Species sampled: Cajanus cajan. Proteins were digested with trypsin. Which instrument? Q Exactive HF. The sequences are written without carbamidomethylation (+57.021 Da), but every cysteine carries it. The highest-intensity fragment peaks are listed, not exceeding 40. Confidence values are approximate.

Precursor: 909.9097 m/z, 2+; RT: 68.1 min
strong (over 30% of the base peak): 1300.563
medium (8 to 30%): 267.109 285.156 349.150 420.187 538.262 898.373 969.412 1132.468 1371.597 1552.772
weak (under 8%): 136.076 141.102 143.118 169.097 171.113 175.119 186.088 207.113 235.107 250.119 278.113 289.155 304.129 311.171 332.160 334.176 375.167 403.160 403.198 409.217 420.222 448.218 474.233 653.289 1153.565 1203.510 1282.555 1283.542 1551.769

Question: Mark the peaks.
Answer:
175.119 → y1+ +R
409.217 → y3+ +FS
538.262 → y4+ +E
653.289 → y5+ +D
898.373 → y7+ +MN
969.412 → y8+ +A
1132.468 → y9+ +Y
1203.510 → y10+ +A
1300.563 → y11+ +P
1371.597 → y12+ +A
171.113 → b2+ +VA
285.156 → b3+ +N
448.218 → b4+ +Y
1282.555 → y11-H2O+
1283.542 → y11-NH3+
143.118 → a2+
420.222 → a4+
141.102 → int. AP-CO
169.097 → int. AP
186.088 → int. AN
207.113 → int. YA-CO
235.107 → int. YA
250.119 → int. NY-CO
278.113 → int. NY
332.160 → int. YAP
349.150 → int. ANY
403.198 → int. YAPA
420.187 → int. ANYA
136.076 → Y immonium

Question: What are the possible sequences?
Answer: VANYAPAYAMNDEFSR
Confidence in the match: almost certain, 99%

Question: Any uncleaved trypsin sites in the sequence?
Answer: No, none.